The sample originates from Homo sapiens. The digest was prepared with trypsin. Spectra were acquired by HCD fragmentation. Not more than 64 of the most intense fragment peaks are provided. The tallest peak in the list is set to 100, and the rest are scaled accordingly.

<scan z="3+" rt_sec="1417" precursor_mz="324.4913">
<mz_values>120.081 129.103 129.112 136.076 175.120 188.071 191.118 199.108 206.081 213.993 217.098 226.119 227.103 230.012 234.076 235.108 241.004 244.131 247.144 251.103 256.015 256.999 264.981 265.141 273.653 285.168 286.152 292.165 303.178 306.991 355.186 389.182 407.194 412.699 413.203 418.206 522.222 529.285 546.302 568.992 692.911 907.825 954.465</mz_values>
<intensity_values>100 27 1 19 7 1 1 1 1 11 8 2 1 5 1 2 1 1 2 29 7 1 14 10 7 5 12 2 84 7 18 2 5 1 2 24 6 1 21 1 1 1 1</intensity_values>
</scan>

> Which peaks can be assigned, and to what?
y1 +R	175.120
y2 +Q	303.178
y3 +D	418.206
y4 +K	546.302
y4(2+)	273.653
y5(2+) +Y	355.186
y6(2+) +D	412.699
y2-H2O	285.168
y2-NH3	286.152
y4-NH3(2+)	265.141
a2	235.108
int KD	244.131
int YK	292.165
int DYK	407.194
int DYKD	522.222
F immonium	120.081
Y immonium	136.076

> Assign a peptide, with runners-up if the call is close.
FDYKDQR
Match confidence: very strong

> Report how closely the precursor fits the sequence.
That is an error of +1.3 ppm, since the calculated m/z is 324.4909.